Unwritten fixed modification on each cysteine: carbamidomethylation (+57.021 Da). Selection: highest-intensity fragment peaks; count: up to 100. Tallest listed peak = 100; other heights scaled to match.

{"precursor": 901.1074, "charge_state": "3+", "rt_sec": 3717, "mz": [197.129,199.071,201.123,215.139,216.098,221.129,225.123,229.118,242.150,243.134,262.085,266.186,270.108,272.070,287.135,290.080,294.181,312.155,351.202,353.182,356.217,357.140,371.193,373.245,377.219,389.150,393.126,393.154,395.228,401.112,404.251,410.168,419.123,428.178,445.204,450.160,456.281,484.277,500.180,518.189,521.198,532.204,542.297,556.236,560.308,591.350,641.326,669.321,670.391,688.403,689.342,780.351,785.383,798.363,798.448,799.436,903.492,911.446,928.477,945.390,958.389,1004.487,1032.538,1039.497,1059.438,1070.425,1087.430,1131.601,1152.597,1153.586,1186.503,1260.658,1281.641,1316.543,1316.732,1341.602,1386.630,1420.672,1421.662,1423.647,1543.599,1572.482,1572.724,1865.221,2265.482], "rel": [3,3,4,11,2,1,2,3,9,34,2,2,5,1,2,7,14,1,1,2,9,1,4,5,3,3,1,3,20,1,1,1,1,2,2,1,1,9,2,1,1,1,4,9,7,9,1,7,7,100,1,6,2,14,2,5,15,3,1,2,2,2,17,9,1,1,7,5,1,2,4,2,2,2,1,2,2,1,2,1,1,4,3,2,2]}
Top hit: IELQPGDSAQLECEVESQPPVTFK (99%)
Molecular formula: C117H185N29O42S; Calculated mass: 2700.2953 Da; Matched intensity: 76%; Backbone bonds with an ion: 15 of 23; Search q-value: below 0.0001; Neutral mass: 2700.300 Da
Fragment ions:
- 197.129: PV internal
- 201.123: VT internal
- 215.139: a2
- 216.098: SQ internal
- 225.123: b2-H2O
- 229.118: EV internal
- 242.150: LQ internal
- 243.134: b2
- 262.085: EC-CO internal
- 270.108: PGD internal
- 272.070: EC-H2O internal
- 287.135: SAQ internal
- 290.080: EC internal
- 294.181: y2
- 353.182: ELQ-H2O internal
- 356.217: b3
- 357.140: PGDS internal
- 371.193: ELQ internal
- 377.219: y3-H2O
- 389.150: CEV internal
- 395.228: y3
- 401.112: ECE-H2O internal
- 419.123: ECE internal
- 428.178: PGDSA internal
- 456.281: a4
- 484.277: b4
- 518.189: ECEV internal
- 532.204: LECE internal
- 542.297: PPVTF internal
- 556.236: PGDSAQ internal
- 591.350: y5
- 670.391: y6-H2O
- 688.403: y6
- 798.448: y7-H2O
- 799.436: y7-NH3
- 903.492: y8
- 911.446: b9
- 1032.538: y9
- 1039.497: b10
- 1131.601: y10
- 1152.597: b11
- 1260.658: y11
- 1281.641: b12
- 1420.672: y12
- 1423.647: b13-H2O

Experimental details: This one is from Schistosoma mansoni. Experimental condition: material: esophageal fragment; time: adult, 45 days after mouse infection. Proteins were proteolysed with trypsin.